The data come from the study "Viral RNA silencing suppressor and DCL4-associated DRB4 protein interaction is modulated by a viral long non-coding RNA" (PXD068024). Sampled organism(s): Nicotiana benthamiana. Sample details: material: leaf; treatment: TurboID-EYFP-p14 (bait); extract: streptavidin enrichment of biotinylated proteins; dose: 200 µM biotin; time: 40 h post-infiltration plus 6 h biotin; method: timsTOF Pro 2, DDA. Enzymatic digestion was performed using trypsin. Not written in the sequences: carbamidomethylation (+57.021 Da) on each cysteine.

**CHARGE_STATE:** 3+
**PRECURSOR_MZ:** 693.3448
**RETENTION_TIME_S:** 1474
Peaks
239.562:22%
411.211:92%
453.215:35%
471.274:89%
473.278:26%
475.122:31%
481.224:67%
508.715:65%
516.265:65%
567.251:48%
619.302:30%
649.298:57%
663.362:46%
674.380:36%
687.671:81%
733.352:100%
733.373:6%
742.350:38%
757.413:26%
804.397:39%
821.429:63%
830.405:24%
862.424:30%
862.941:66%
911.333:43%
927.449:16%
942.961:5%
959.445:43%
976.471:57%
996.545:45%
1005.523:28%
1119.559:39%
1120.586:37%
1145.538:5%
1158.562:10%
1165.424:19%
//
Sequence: KTM(+15.99)EINPENAIM(+15.99)EELRK
Estimated confidence: probable, 90%
Elemental formula: C86H148N24O31S2
Theoretical neutral mass: 2077.0184 Da
Mass error: -2.8 ppm
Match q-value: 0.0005
Neutral mass: 2077.013 Da
Labelled peaks: 411.211: y6^2; 674.380: y5; 687.671: p-17^3; 733.352: b6; 757.413: y6-64; 830.405: b7; 959.445: b8